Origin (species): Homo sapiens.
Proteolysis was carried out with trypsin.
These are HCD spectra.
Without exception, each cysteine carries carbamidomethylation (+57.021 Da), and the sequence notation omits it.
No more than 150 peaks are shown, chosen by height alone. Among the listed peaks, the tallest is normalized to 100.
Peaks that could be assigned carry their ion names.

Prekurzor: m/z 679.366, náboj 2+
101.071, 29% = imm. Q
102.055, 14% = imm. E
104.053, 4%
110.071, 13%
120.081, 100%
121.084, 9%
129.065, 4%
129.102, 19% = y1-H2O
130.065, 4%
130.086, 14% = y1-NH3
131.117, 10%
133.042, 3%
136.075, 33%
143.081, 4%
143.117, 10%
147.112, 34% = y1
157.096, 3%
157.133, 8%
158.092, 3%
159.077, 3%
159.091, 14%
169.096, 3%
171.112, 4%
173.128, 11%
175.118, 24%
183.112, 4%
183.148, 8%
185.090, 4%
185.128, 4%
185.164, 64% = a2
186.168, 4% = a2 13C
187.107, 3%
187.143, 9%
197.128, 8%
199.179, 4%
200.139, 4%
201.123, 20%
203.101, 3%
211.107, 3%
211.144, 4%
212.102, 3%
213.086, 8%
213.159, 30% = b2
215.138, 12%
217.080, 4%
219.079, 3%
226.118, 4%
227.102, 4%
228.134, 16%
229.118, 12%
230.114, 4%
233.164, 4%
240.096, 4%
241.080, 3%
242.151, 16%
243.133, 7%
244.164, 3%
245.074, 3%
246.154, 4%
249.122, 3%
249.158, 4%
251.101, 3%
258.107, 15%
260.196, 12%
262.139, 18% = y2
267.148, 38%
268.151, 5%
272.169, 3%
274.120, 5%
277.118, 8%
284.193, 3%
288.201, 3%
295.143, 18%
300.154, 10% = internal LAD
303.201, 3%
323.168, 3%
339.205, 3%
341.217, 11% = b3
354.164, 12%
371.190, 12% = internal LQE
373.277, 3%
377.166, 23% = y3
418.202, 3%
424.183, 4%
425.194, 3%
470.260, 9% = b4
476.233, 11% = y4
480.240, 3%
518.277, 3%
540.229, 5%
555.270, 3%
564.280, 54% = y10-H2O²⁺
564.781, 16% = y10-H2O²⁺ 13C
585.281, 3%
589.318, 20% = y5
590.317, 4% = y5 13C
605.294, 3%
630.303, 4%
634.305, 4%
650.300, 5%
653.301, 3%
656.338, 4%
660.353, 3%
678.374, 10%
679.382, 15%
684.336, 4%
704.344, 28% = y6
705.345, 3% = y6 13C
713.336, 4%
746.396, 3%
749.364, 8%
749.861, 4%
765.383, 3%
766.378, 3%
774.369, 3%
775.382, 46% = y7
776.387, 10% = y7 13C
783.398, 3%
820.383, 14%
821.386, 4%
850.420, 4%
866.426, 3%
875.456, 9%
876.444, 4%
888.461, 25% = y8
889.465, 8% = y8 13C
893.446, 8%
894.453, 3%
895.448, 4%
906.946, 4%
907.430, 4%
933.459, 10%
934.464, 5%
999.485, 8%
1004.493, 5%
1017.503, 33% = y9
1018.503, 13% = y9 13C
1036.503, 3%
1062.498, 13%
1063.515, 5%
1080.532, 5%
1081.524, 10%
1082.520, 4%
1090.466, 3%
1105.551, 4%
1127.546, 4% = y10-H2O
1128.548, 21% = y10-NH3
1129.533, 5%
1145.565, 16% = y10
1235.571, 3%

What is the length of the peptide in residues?
Length: 12 residues.

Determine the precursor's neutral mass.
1356.717 Da = 2 × (m/z − 1.00728).

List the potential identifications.
#1 VLQELADLVDDK	99%